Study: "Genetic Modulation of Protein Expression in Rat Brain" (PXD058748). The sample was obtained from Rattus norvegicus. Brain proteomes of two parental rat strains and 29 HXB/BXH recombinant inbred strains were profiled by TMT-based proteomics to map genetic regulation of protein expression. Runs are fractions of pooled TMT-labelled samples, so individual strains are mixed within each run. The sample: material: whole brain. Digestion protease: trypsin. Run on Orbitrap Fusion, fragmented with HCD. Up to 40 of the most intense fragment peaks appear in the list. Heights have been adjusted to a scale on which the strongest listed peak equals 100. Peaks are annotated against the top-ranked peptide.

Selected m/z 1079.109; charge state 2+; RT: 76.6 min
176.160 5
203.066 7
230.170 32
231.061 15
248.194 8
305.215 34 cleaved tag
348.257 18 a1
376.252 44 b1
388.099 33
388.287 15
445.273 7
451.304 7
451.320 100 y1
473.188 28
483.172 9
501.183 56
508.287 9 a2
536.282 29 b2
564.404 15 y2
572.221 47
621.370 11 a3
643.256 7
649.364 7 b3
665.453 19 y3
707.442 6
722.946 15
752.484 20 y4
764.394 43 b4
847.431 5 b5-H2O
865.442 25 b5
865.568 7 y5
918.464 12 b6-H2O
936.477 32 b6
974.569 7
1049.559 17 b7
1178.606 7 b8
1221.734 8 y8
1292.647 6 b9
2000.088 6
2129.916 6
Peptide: (+304.21)-AC(+57.02)IDTALENLSTLK(+304.21)
Assignment confidence: 99%
Chemical formula: C81[13C]14H163N19[15N]4O30S
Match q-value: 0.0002
Protein match: Fatty acid synthase (Fasn, P12785)
Order taken from the database: none